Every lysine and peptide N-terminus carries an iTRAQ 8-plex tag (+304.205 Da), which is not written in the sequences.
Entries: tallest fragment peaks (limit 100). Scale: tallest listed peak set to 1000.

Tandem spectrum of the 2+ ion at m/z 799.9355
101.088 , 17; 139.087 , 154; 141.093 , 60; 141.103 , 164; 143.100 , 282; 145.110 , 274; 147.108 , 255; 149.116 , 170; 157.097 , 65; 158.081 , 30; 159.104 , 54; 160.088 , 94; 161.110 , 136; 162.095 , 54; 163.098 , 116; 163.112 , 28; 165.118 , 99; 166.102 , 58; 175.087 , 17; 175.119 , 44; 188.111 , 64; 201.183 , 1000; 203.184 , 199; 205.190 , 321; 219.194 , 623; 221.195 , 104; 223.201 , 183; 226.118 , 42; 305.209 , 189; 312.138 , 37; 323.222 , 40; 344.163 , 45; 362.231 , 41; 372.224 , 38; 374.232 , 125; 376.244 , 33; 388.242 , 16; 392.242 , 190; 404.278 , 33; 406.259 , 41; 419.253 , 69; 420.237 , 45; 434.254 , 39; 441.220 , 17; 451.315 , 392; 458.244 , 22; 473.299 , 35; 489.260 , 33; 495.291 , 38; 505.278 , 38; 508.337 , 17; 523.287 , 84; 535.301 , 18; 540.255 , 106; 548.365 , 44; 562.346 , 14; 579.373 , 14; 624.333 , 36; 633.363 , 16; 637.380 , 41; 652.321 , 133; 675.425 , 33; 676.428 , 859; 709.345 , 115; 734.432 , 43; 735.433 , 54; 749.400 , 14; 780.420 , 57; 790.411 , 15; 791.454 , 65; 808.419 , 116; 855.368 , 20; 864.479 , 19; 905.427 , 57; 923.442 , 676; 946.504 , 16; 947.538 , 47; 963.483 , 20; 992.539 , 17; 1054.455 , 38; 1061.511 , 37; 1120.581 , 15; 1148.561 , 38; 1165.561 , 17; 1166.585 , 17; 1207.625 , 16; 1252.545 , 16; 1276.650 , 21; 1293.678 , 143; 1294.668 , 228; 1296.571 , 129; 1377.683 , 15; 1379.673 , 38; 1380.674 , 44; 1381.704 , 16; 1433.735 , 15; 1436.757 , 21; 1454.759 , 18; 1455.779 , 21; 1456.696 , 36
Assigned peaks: y3 676.43, b6 923.44, y1 451.32, b1 392.24, intact tag 305.21, b3 652.32, b5 808.42, b4 709.35, b2 523.29, y4 791.45, a5 780.42, b6-H2O 905.43, y6 947.54, b2-H2O 505.28, b8 1148.56, a2 495.29, a3 624.33, y8 1207.63, b5-H2O 790.41, y2 579.37, y2-NH3 562.35
Suggested sequence: SMEGVDPQK (0.99)
Calculated monoisotopic mass: 1597.8595 Da | Precursor mass error: -1.9 ppm | Matched intensity: 32% | Bonds covered: 8 of 8 | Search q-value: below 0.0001 | Precursor neutral mass: 1597.856 Da

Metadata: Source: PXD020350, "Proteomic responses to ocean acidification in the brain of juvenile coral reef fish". Taxon: Acanthochromis polyacanthus. Conditions of this sample: material: whole brain; time: juvenile, 5 weeks old; extract: protein, tryptic peptides, SCX fractionated; mixed channels: control and elevated CO2 (short-term, long-term, inter-generational) for sensitive and tolerant parental phenotypes. Proteins were cut into peptides with trypsin. Spectrometer: Q Exactive HF.